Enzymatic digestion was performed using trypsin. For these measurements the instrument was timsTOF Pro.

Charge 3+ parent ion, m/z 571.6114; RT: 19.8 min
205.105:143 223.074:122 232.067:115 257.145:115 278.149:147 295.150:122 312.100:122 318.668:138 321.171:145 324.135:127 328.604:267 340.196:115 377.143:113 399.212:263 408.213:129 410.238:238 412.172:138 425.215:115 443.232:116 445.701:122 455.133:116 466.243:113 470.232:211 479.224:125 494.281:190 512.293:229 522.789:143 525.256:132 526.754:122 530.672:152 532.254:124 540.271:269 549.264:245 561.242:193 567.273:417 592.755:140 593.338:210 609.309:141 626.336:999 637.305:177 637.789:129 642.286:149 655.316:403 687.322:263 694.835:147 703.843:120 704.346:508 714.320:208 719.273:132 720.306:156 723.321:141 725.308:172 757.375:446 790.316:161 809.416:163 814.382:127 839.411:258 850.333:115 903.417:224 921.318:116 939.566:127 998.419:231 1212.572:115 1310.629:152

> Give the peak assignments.
- 399.212: y3
- 512.293: y4
- 626.336: y5
- 757.375: y6
- 687.322: y12^2+
- 340.196: b3
- 494.281: b5
- 593.338: b6
- 809.416: b8
- 295.150: y2-NH3
- 609.309: y5-NH3
- 1212.572: y11-CH4SO
- 655.316: y12-CH4SO^2+
- 592.755: b11-NH3^2+
- 567.273: int(PPGVSE)

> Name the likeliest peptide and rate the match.
KNPPGVSEM[Oxidation]MNLSHR - near certain, 98%

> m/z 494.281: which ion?
The peak at m/z 494.281 is b5: the first 5 residues (KNPPG), charge 1+.